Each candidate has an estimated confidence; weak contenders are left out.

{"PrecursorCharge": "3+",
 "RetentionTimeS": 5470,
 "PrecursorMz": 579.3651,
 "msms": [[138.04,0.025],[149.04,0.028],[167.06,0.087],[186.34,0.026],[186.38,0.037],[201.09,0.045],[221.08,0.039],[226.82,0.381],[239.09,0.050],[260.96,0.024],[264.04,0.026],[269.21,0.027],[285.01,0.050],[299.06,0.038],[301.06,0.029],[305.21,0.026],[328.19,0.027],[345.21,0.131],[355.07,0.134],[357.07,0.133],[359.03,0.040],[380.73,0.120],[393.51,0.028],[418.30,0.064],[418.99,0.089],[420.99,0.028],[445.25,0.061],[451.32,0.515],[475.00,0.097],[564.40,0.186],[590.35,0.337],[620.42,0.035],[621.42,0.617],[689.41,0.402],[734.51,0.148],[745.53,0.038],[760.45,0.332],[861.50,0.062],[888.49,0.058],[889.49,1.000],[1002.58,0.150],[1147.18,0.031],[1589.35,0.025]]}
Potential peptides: {"(tmtpro)-IGDVAEILGIK(tmtpro)": 0.99}
Formula: C67[13C]14H140N14[15N]4O22
Calculated mass: 1735.0741 Da
Mass error: -0.3 ppm
Bond coverage: 9 of 10
Source protein: Transcriptional regulator (Bd1640, Q6MMI9)
Protein positions: 66-76
Species: Bdellovibrio bacteriovorus
Neutral mass: 1735.073 Da
Order not fixed by the main ion series: G2-D3
Peak annotations:
y1 451.32
y2 564.40
y3 621.42
y4 734.51
b1 418.30
b3 590.35
b4 689.41
b5 760.45
b6 889.49
b7 1002.58
a6 861.50
internal-AE 201.09
whole tag 305.21

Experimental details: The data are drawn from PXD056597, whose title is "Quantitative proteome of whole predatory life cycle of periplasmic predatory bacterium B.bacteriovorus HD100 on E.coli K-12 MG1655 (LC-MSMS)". The origin of the sample is Bdellovibrio bacteriovorus HD100. The study measures the proteome of the predatory bacterium Bdellovibrio bacteriovorus HD100 across its whole predatory life cycle on Escherichia coli K-12 MG1655 prey, sampling from 15 min to 7 h after mixing, plus attack-phase predator and prey-only controls. Each biological replicate (five in total) was TMTpro 18-plex labelled with a pooled reference, then fractionated at high pH before LC-MS/MS. Recorded for this sample: strain: HD100 and K-12 MG1655; material: cell pellet; genotype: wild type; medium: Ca/HEPES buffer. Protein cleavage by trypsin. The instrument in this experiment was Orbitrap Fusion Lumos.